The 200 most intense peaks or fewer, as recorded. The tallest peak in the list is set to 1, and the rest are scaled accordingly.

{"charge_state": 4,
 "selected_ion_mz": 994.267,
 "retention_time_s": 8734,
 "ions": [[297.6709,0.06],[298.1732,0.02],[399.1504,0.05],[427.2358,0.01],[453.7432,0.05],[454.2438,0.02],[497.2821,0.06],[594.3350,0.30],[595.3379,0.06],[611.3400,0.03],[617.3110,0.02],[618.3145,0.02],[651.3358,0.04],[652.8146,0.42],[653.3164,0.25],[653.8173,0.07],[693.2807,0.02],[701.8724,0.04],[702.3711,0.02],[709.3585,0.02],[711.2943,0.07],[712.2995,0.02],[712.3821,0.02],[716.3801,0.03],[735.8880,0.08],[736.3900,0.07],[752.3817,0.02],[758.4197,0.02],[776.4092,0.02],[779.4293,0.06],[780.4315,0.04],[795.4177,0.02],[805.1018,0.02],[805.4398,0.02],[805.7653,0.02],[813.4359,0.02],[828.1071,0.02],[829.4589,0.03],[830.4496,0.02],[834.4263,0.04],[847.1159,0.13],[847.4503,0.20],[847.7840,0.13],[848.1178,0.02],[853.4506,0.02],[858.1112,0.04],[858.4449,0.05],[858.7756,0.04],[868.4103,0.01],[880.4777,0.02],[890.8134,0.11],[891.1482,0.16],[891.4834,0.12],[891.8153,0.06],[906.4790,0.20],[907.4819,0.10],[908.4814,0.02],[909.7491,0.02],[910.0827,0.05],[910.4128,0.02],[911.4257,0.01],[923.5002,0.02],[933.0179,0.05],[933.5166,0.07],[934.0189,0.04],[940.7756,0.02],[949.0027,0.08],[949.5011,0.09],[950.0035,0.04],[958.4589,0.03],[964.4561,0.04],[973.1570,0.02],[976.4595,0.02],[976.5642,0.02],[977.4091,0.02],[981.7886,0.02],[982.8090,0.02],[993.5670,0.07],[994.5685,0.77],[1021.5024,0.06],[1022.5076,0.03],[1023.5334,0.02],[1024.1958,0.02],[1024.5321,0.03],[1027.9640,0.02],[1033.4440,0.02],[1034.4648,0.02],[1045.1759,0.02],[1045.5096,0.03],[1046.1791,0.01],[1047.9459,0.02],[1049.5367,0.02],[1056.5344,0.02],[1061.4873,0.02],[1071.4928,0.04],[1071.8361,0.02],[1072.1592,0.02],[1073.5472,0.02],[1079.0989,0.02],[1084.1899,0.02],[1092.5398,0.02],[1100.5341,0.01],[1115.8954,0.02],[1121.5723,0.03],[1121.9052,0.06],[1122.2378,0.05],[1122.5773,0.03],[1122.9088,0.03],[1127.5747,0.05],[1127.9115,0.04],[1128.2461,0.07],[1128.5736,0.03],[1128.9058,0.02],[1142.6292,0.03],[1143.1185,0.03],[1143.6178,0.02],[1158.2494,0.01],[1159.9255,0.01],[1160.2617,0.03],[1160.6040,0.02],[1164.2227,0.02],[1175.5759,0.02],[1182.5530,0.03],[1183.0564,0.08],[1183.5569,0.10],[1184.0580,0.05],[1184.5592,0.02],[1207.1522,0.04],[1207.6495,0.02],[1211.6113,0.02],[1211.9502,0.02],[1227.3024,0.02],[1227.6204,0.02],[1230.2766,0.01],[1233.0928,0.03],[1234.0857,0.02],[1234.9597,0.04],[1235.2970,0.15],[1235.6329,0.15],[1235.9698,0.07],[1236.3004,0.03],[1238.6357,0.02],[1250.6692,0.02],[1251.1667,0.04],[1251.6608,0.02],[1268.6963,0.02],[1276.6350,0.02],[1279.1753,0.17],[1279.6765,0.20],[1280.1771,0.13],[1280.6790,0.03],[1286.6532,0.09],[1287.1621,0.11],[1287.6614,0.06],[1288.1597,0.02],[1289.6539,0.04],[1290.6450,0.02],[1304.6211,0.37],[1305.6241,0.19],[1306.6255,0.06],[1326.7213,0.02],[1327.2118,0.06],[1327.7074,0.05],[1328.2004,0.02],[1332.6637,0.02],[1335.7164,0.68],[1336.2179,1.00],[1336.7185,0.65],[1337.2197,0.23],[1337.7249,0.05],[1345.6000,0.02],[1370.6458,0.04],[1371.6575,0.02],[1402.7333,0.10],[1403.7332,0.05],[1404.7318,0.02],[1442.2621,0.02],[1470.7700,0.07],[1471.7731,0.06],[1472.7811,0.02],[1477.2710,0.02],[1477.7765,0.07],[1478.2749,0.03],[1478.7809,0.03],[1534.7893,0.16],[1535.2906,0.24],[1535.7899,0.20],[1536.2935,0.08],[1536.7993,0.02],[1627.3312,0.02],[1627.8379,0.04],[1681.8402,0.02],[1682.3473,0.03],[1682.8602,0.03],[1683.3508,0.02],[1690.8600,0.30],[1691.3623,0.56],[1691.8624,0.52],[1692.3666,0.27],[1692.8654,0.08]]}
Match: ALIGFQQAPFSELPPPIHVLQESGLPDADPSQPPGAPR, highly likely
Modifications: none
Molecular formula: C181H277N47O54
Cleavages seen: 15 of 37
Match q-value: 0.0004
Protein match: PHD and RING finger domain-containing protein 1 (Phrf1, A6H619)
Residues: 1451-1488
Measured neutral mass: 3973.039 Da
Residues the ladder does not order: A1-F5, P9-E12, P14-Q21, P26-D27, P30-Q32, P34-R38
Peaks accounted for:
- y5, 497.2821
- y6, 594.3350
- y6++, 297.6709
- y9, 906.4790
- y9++, 453.7432
- y10, 1021.5024
- y11, 1092.5398
- y13, 1304.6211
- y13++, 652.8146
- y14++, 709.3585
- y25++, 1286.6532
- y25+++, 858.1112
- y33+++, 1158.2494
- b7, 758.4197
- b8, 829.4589
- b12, 1289.6539
- b13, 1402.7333
- b21++, 1142.6292
- b22++, 1207.1522
- b23++, 1250.6692
- b24++, 1279.1753
- b25++, 1335.7164
- b28++, 1477.2710
- b29++, 1534.7893
- b32++, 1690.8600
- b25-H2O++, 1326.7213
- b25-NH3++, 1327.2118
- b32-H2O++, 1681.8402
- internal PDAD, 399.1504
- y6++ isotope, 298.1732
- y9++ isotope, 454.2438
- y6 isotope, 595.3379
- y13++ isotope, 653.3164
- y13++ 2nd isotope, 653.8173
- y25+++ isotope, 858.4449
- y25+++ 2nd isotope, 858.7756
- y9 isotope, 907.4819
- y9 2nd isotope, 908.4814
- y10 isotope, 1022.5076
- b22++ isotope, 1207.6495
- b23++ isotope, 1251.1667
- b23++ 2nd isotope, 1251.6608
- b24++ isotope, 1279.6765
- b24++ 2nd isotope, 1280.1771
- b24++ 3rd isotope, 1280.6790
- y25++ isotope, 1287.1621
- y25++ 2nd isotope, 1287.6614
- y25++ 3rd isotope, 1288.1597
- y13 isotope, 1305.6241
- y13 2nd isotope, 1306.6255
- b25-NH3++ isotope, 1327.7074
- b25-NH3++ 2nd isotope, 1328.2004
- b25++ isotope, 1336.2179
- b25++ 2nd isotope, 1336.7185
- b25++ 3rd isotope, 1337.2197
- b13 isotope, 1403.7332
- b13 2nd isotope, 1404.7318
- b28++ isotope, 1477.7765
- b28++ 2nd isotope, 1478.2749
- b28++ 3rd isotope, 1478.7809
- b29++ isotope, 1535.2906
- b29++ 2nd isotope, 1535.7899
- b29++ 3rd isotope, 1536.2935
- b32-H2O++ isotope, 1682.3473
- b32-H2O++ 2nd isotope, 1682.8602
- b32-H2O++ 3rd isotope, 1683.3508
- b32++ isotope, 1691.3623
- b32++ 2nd isotope, 1691.8624
- b32++ 3rd isotope, 1692.3666

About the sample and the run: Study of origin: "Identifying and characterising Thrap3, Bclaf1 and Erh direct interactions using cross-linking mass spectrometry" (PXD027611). The biological source of the sample is Mus musculus. Conditions of this sample: strain: mouse embryonic stem cells; material: nuclear extract; treatment: DSSO cross-linking; extract: anti-ARID1A immunoprecipitation, high-pH reversed-phase fractionated. The peptides result from digestion with trypsin. Spectra from Orbitrap Fusion Lumos, fragmentation method CID.